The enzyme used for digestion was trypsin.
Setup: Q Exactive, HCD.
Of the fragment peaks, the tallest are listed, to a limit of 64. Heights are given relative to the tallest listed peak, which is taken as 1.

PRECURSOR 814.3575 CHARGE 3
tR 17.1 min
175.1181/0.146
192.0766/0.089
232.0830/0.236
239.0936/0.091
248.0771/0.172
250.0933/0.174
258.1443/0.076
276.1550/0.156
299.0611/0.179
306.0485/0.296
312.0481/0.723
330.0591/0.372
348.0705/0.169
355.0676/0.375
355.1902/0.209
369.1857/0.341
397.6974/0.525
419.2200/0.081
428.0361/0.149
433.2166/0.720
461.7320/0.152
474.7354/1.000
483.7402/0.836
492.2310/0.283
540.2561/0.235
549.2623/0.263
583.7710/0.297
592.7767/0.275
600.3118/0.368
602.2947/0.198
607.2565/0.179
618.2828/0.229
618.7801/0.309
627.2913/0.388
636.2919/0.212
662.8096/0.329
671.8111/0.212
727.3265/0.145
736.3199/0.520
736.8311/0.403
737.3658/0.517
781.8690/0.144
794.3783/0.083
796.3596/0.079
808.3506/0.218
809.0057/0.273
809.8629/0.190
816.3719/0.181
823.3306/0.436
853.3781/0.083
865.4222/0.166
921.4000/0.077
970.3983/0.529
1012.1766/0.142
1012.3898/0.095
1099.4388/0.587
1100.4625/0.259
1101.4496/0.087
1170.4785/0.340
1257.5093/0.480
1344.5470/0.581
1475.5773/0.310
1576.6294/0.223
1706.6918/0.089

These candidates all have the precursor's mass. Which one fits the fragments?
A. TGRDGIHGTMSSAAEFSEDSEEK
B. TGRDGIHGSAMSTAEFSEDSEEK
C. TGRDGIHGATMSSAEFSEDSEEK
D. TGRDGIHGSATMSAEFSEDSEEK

Answer: C
Matched b and y ions per candidate: 17 for A, 17 for B, 24 for C and 19 for D.

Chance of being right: 99%
Marked peaks: 258.1443 [y(2)-H2O] | 276.1550 [y(2)] | 369.1857 [b(7)^2+] | 397.6974 [b(8)^2+] | 433.2166 [b(9)^2+] | 474.7354 [b(10)-H2O^2+] | 483.7402 [b(10)^2+] | 492.2310 [y(4)] | 540.2561 [b(11)-H2O^2+] | 549.2623 [b(11)^2+] | 583.7710 [b(12)-H2O^2+] | 592.7767 [b(12)^2+] | 600.3118 [b(6)] | 607.2565 [y(5)] | 627.2913 [b(13)-H2O^2+] | 636.2919 [b(13)^2+] | 662.8096 [b(14)-H2O^2+] | 671.8111 [b(14)^2+] | 727.3265 [b(15)-H2O^2+] | 737.3658 [b(7)] | 808.3506 [prec-H2O^3+] | 809.8629 [b(16)^2+] | 823.3306 [y(7)] | 853.3781 [b(17)^2+] | 865.4222 [b(9)] | 970.3983 [y(8)] | 1099.4388 [y(9)] | 1170.4785 [y(10)] | 1257.5093 [y(11)] | 1344.5470 [y(12)] | 1475.5773 [y(13)] | 1576.6294 [y(14)]